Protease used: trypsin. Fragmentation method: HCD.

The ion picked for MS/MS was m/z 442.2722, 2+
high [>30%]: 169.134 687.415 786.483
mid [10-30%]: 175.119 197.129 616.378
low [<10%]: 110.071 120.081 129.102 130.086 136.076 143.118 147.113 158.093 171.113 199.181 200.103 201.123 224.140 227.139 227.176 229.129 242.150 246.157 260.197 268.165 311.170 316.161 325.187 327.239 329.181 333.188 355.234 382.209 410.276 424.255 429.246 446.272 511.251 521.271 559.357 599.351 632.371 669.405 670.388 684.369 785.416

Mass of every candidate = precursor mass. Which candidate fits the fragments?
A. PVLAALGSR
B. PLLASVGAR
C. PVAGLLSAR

Answer: C
Matched b and y ion counts: 4 for A, 3 for B and 11 for C.

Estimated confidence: high
Fragment annotation:
m/z 143.118: VA-CO internal
m/z 158.093: y1-NH3
m/z 169.134: a2
m/z 171.113: VA internal
m/z 175.119: y1
m/z 197.129: b2
m/z 199.181: LL-CO internal
m/z 201.123: LS internal
m/z 227.176: LL internal
m/z 229.129: y2-NH3
m/z 242.150: AGL internal
m/z 246.157: y2
m/z 268.165: b3
m/z 316.161: y3-NH3
m/z 325.187: b4
m/z 333.188: y3
m/z 355.234: AGLL internal
m/z 429.246: y4-NH3
m/z 446.272: y4
m/z 559.357: y5
m/z 599.351: y6-NH3
m/z 616.378: y6
m/z 669.405: y7-H2O
m/z 670.388: y7-NH3
m/z 687.415: y7
m/z 786.483: y8